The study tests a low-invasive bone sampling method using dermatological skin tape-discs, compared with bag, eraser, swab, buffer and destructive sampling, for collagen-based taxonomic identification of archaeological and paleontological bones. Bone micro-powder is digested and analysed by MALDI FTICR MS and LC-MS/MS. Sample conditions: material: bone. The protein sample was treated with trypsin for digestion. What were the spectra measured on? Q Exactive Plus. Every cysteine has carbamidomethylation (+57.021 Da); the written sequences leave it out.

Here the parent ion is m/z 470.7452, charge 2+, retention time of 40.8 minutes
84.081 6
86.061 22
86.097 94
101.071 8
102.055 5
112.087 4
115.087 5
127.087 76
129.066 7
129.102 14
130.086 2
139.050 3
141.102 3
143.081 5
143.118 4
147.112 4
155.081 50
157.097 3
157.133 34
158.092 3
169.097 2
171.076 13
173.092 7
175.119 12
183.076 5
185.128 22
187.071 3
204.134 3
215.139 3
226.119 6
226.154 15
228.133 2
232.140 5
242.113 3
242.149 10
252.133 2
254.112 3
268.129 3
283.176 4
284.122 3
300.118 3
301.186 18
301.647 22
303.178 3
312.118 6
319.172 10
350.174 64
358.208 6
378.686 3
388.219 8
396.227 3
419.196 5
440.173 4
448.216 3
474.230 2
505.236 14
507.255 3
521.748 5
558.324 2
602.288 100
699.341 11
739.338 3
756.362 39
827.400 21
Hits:
1. IAGPPGESGR - 0.50
2. LAGPPGESGR - 0.50
Mass alone cannot separate the I and L versions.
Precursor neutral mass: 939.476 Da
Peaks accounted for (first sequence):
175.119: y1
232.140: y2
319.172: y3
448.216: y4
505.236: y5
602.288: y6
301.647: y6²⁺
699.341: y7
350.174: y7²⁺
756.362: y8
378.686: y8²⁺
827.400: y9
185.128: b2
242.149: b3
158.092: y1-NH3
739.338: y8-NH3
157.133: a2
101.071: AG-CO internal
127.087: GP-CO internal
129.066: AG internal
155.081: GP internal
187.071: GE internal
226.119: AGP internal
252.133: GPP internal
284.122: PGE internal
86.097: L/I immonium
102.055: E immonium
112.087: R-NH3 immonium